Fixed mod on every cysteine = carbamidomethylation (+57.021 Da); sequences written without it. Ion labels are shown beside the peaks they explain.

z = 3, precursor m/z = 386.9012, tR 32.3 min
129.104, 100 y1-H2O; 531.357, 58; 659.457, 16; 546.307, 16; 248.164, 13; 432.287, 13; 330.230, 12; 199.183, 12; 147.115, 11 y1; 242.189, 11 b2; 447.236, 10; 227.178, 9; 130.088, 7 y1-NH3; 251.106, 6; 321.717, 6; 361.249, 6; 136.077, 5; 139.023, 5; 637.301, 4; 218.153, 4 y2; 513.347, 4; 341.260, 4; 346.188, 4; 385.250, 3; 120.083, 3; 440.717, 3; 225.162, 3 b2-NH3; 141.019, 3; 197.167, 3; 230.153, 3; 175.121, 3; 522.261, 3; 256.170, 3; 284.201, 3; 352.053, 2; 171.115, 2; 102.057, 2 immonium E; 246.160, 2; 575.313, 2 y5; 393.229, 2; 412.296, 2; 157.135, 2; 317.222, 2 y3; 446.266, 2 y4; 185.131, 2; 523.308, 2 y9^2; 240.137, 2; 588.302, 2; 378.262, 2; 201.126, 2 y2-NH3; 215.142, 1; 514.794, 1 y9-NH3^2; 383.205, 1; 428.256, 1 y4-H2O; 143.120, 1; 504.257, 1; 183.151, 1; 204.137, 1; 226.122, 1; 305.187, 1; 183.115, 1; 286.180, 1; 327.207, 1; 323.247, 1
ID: LKLTQEEVAK, fairly high, 90%
Mods: none
Formula: C51H91N13O17
Backbone bonds with an ion: 7 of 9
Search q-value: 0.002
Precursor neutral mass: 1157.682 Da
Order not shown by the fragments: L3-Q5
Likely also present: LKVALTK, 2+, precursor 386.77. Ions: y2 248.164, b3 341.260, y3 361.249, b4 412.296, y4 432.287, y5 531.357, y6 659.457

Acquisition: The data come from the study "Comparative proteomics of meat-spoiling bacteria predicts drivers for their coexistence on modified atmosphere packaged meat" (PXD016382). For digestion, trypsin was used. The measurements used Q Exactive HF-X as the mass spectrometer and HCD for fragmentation.